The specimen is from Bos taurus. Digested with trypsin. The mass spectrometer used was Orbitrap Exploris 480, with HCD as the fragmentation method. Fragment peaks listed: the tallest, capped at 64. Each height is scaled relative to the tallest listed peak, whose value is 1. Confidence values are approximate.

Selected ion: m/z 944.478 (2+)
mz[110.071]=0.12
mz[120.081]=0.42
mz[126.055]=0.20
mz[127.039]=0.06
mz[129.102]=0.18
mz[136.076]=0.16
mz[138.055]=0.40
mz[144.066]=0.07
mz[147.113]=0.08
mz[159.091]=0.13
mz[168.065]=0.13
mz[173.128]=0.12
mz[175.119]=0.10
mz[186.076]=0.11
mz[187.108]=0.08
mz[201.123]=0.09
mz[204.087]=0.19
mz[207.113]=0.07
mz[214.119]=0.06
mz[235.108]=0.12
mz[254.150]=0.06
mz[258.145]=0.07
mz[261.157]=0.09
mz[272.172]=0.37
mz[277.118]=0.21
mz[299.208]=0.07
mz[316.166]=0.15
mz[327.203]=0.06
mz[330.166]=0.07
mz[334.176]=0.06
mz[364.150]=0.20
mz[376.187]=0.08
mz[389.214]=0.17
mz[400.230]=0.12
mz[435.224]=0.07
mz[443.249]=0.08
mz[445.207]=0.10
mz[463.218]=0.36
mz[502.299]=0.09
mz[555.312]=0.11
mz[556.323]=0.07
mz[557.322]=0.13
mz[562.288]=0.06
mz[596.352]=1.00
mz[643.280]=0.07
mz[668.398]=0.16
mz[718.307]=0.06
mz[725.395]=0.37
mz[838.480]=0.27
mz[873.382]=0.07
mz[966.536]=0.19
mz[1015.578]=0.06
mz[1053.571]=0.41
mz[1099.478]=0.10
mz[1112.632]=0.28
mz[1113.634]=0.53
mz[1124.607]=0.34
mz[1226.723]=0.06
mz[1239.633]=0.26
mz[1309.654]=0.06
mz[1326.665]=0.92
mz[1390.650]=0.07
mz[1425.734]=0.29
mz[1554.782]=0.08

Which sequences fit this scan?
VSFEVSDASQLEPVQPR
Chance of being right: 0.99

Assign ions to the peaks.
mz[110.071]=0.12 ?
mz[120.081]=0.42 immonium F
mz[126.055]=0.20 ?
mz[127.039]=0.06 ?
mz[129.102]=0.18 ?
mz[136.076]=0.16 ?
mz[138.055]=0.40 ?
mz[144.066]=0.07 ?
mz[147.113]=0.08 ?
mz[159.091]=0.13 ?
mz[168.065]=0.13 ?
mz[173.128]=0.12 ?
mz[175.119]=0.10 y(1)
mz[186.076]=0.11 ?
mz[187.108]=0.08 b(2)
mz[201.123]=0.09 ?
mz[204.087]=0.19 ?
mz[207.113]=0.07 int SF-CO
mz[214.119]=0.06 ?
mz[235.108]=0.12 int SF
mz[254.150]=0.06 ?
mz[258.145]=0.07 ?
mz[261.157]=0.09 ?
mz[272.172]=0.37 y(2)
mz[277.118]=0.21 int FE
mz[299.208]=0.07 ?
mz[316.166]=0.15 b(3)-H2O
mz[327.203]=0.06 ?
mz[330.166]=0.07 ?
mz[334.176]=0.06 b(3)
mz[364.150]=0.20 int SFE
mz[376.187]=0.08 int FEV
mz[389.214]=0.17 ?
mz[400.230]=0.12 y(3)
mz[435.224]=0.07 a(4)
mz[443.249]=0.08 ?
mz[445.207]=0.10 b(4)-H2O
mz[463.218]=0.36 b(4)
mz[502.299]=0.09 ?
mz[555.312]=0.11 ?
mz[556.323]=0.07 ?
mz[557.322]=0.13 ?
mz[562.288]=0.06 b(5)
mz[596.352]=1.00 y(5)
mz[643.280]=0.07 ?
mz[668.398]=0.16 ?
mz[718.307]=0.06 ?
mz[725.395]=0.37 y(6)
mz[838.480]=0.27 y(7)
mz[873.382]=0.07 ?
mz[966.536]=0.19 y(8)
mz[1015.578]=0.06 ?
mz[1053.571]=0.41 y(9)
mz[1099.478]=0.10 ?
mz[1112.632]=0.28 ?
mz[1113.634]=0.53 ?
mz[1124.607]=0.34 y(10)
mz[1226.723]=0.06 ?
mz[1239.633]=0.26 y(11)
mz[1309.654]=0.06 ?
mz[1326.665]=0.92 y(12)
mz[1390.650]=0.07 ?
mz[1425.734]=0.29 y(13)
mz[1554.782]=0.08 y(14)